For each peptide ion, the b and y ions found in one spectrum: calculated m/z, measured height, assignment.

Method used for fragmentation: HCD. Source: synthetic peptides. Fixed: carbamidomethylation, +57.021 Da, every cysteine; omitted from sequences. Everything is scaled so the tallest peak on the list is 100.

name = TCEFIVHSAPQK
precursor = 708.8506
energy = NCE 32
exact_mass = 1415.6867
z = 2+
M/Z                   Relative intensity    Annotation
1270.589              7                     b11
1155.616              50                    y10
1045.477              19                    b9
1026.573              46                    y9
974.440               11                    b8
887.408               12                    b7
879.505               43                    y8
766.421               87                    y7
750.349               8                     b6
667.352               71                    y6
658.327               20                    y11++
651.281               15                    b5
578.311               5                     y10++
538.197               46                    b4
530.293               43                    y5
523.242               3                     b9++
513.790               7                     y9++
443.261               30                    y4
391.128               75                    b3
383.714               2                     y7++
372.224               100                   y3
275.171               9                     y2
262.086               87                    b2
147.113               21                    y1

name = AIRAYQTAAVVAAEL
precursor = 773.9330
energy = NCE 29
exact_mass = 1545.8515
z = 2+
M/Z                   Relative intensity    Annotation
1415.764              2                     b14
1286.722              21                    b13
1215.684              24                    b12
1144.647              36                    b11
1045.579              71                    b10
946.510               58                    b9
875.473               11                    b8
804.436               5                     b7
703.389               6                     b6
643.864               3                     b13++
608.346               30                    b12++
601.356               1                     y6
575.330               3                     b5
572.827               61                    b11++
523.293               100                   b10++
502.287               6                     y5
473.759               76                    b9++
438.240               19                    b8++
412.267               3                     b4
403.219               7                     y4
402.722               2                     b7++
332.182               8                     y3
261.145               13                    y2
132.102               3                     y1

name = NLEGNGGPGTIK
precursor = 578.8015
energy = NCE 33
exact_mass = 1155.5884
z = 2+
M/Z                   Relative intensity    Annotation
1042.553              2                     y11
929.469               100                   y10
800.426               100                   y9
743.405               17                    y8
629.362               39                    y7
572.340               22                    y6
521.780               1                     y11++
515.319               41                    y5
418.266               3                     y4
414.198               2                     b4
361.245               6                     y3
357.177               26                    b3
260.197               11                    y2
228.134               60                    b2
147.113               15                    y1

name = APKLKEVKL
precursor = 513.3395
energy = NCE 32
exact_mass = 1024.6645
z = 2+
M/Z                   Relative intensity    Annotation
954.635               9                     y8
857.582               45                    y7
766.482               43                    b7
729.487               41                    y6
667.414               16                    b6
616.403               31                    y5
538.371               7                     b5
488.308               7                     y4
477.821               100                   y8++
447.792               61                    b8++
429.295               35                    y7++
410.276               26                    b4
359.265               16                    y3
297.192               15                    b3
260.197               51                    y2
169.097               26                    b2
132.102               9                     y1

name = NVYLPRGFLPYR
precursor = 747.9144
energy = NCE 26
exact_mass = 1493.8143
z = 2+
M/Z                   Relative intensity    Annotation
1320.710              70                    b11
1060.594              62                    b9
1005.563              14                    y8
752.409               30                    y6
743.420               19                    b6
559.827               14                    y9++
503.285               27                    y8++
490.266               19                    b4
435.235               29                    y3
377.182               67                    b3
214.119               52                    b2
175.119               100                   y1

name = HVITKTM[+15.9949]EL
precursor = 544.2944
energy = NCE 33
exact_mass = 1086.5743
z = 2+
M/Z                   Relative intensity    Annotation
950.523               19                    y8
851.454               62                    y7
738.370               21                    y6
680.409               3                     b6
637.323               12                    y5
579.361               3                     b5
509.228               8                     y4
478.747               5                     b8++
451.266               4                     b4
414.226               4                     b7++
408.180               7                     y3
350.219               11                    b3
237.135               100                   b2
132.102               3                     y1

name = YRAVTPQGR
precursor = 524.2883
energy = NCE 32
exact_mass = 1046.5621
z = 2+
M/Z                   Relative intensity    Annotation
873.458               20                    b8
816.436               22                    b7
728.405               100                   y7
657.368               40                    y6
591.325               52                    b5
558.299               34                    y5
490.277               11                    b4
457.252               43                    y4
320.172               30                    b2
175.119               25                    y1

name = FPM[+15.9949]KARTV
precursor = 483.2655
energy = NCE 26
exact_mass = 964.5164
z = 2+
M/Z                   Relative intensity    Annotation
818.455               3                     y7
721.403               17                    y6
574.367               13                    y5
446.272               10                    y4
409.731               100                   y7++
361.205               17                    y6++
245.128               7                     b2

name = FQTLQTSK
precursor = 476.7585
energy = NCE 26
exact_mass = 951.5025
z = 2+
M/Z                   Relative intensity    Annotation
805.441               11                    y7
677.383               100                   y6
576.335               13                    y5
463.251               9                     y4
403.224               2                     y7++
377.182               5                     b3
335.193               12                    y3
276.134               34                    b2
234.145               5                     y2
147.113               3                     y1

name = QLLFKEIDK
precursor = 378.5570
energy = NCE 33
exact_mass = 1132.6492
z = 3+
M/Z                   Relative intensity    Annotation
892.514               2                     y7
779.430               37                    y6
632.361               63                    y5
504.266               85                    y4
494.279               2                     b8++
446.761               9                     y7++
390.219               29                    y6++
375.224               49                    y3
355.234               4                     b3
316.684               16                    y5++
262.140               100                   y2
242.150               6                     b2
147.113               68                    y1